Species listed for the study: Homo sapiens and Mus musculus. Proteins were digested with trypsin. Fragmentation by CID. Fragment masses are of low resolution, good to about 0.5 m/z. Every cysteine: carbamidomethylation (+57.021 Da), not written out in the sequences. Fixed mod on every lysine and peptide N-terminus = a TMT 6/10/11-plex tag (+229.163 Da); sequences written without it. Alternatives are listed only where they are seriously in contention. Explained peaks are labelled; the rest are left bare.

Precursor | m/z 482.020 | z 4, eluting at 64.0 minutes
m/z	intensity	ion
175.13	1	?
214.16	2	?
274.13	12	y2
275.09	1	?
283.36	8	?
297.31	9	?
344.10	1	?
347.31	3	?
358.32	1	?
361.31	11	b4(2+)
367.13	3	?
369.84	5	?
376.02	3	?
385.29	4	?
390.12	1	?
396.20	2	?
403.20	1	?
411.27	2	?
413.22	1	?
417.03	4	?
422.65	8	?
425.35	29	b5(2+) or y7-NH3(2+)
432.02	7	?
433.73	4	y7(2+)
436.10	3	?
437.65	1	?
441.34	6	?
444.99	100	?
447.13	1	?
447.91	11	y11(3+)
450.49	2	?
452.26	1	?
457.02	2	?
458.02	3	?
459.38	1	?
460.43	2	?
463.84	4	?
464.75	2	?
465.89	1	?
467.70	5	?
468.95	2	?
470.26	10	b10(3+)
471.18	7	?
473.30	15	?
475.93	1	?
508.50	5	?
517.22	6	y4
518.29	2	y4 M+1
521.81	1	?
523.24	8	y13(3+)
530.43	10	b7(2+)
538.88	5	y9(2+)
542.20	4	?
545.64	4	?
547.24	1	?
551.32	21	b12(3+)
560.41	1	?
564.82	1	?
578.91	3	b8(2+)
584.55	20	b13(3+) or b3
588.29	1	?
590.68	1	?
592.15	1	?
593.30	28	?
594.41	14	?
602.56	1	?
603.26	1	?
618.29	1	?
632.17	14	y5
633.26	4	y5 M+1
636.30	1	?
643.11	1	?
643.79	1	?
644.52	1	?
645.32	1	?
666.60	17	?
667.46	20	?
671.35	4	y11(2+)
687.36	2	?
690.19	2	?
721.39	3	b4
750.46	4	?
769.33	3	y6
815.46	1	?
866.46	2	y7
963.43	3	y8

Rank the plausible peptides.
1. QLLHQLPPHDNEVR	confident, 99%

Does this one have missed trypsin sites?
No missed sites.

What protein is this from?
Prickle-like protein 2 (PRICKLE2, Q7Z3G6, Homo sapiens), residues 75 to 88 (not unique: other genes encoding it, 1).

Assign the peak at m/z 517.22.
It is y4 at m/z 517.22: the last 4 residues (NEVR), charge 1+.